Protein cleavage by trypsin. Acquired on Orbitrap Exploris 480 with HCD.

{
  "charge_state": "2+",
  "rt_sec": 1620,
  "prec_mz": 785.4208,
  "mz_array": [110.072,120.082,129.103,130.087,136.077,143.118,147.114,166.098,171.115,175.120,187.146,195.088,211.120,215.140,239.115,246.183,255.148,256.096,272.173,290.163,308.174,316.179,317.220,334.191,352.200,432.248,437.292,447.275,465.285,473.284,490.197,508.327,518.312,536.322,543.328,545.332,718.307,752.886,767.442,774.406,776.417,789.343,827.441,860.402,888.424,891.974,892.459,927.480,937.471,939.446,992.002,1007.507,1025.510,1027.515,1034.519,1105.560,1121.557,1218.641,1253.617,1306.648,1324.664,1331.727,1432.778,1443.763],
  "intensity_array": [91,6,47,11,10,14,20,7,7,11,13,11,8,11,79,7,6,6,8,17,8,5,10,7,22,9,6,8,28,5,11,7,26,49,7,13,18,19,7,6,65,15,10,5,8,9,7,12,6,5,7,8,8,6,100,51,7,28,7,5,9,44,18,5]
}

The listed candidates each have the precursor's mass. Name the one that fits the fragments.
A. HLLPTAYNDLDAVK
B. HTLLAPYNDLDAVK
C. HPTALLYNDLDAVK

The answer is B, HTLLAPYNDLDAVK. Matching the b and y ions to the spectrum gives 11 for A, 19 for B and 11 for C.

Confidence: 99%
Peak labels:
110.072 → imm. H
129.103 → y1-H2O
130.087 → y1-NH3
136.077 → imm. Y
143.118 → internal AV-CO
147.114 → y1
171.115 → internal AV
187.146 → internal TL-CO
211.120 → a2
215.140 → internal TL
239.115 → b2
246.183 → y2
317.220 → y3
334.191 → b3-H2O
352.200 → b3
432.248 → y4
437.292 → a4
447.275 → b4-H2O
465.285 → b4
490.197 → internal PYND
508.327 → a5
518.312 → b5-H2O
536.322 → b5
545.332 → y5
718.307 → internal PYNDLD
774.406 → y7
776.417 → precursor-H2O^2
937.471 → y8
1007.507 → b9-H2O
1025.510 → b9
1034.519 → y9
1105.560 → y10
1218.641 → y11
1253.617 → b11
1306.648 → b12-H2O
1324.664 → b12
1331.727 → y12
1432.778 → y13